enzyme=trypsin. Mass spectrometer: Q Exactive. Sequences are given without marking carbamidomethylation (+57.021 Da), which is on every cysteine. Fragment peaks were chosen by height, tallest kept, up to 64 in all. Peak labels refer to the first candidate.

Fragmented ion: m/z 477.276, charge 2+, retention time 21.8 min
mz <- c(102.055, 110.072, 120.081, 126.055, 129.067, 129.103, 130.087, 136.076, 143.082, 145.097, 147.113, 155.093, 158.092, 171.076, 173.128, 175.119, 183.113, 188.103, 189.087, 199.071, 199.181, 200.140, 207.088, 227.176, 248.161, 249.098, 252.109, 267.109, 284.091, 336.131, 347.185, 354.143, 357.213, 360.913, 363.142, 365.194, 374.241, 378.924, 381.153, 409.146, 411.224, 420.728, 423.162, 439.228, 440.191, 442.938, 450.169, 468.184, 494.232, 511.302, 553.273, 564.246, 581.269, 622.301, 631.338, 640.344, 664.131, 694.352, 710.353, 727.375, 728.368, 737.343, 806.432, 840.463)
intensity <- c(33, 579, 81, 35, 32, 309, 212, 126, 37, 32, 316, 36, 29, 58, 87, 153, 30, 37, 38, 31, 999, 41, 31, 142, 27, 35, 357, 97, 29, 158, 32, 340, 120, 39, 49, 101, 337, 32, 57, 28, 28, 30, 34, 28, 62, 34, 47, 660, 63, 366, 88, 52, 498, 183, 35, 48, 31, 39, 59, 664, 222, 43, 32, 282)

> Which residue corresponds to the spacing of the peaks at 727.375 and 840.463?
The gap is 113.088, which matches leucine or isoleucine (L/I), residue mass 113.084.

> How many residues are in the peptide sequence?
Length: 8 residues.

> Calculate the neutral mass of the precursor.
From (m/z − 1.00728) × 2 we get 952.537 Da.

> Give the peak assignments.
| m/z | ion |
|---|---|
| 147.113 | y1 +K |
| 374.241 | y3 +NL |
| 511.302 | y4 +H |
| 640.344 | y5 +E |
| 727.375 | y6 +S |
| 840.463 | y7 +L |
| 227.176 | b2 +IL |
| 694.352 | b6 |
| 129.103 | y1-H2O |
| 130.087 | y1-NH3 |
| 357.213 | y3-NH3 |
| 710.353 | y6-NH3 |
| 199.181 | a2 |
| 249.098 | internal EH-H2O |
| 252.109 | internal HN |
| 267.109 | internal EH |
| 336.131 | internal SEH-H2O |
| 354.143 | internal SEH |
| 363.142 | internal EHN-H2O |
| 365.194 | internal HNL |
| 381.153 | internal EHN |
| 468.184 | internal SEHN |
| 102.055 | imm E |
| 110.072 | imm H |

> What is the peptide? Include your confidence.
* ILSEHNLK (99%)

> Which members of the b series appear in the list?
b2 and b6.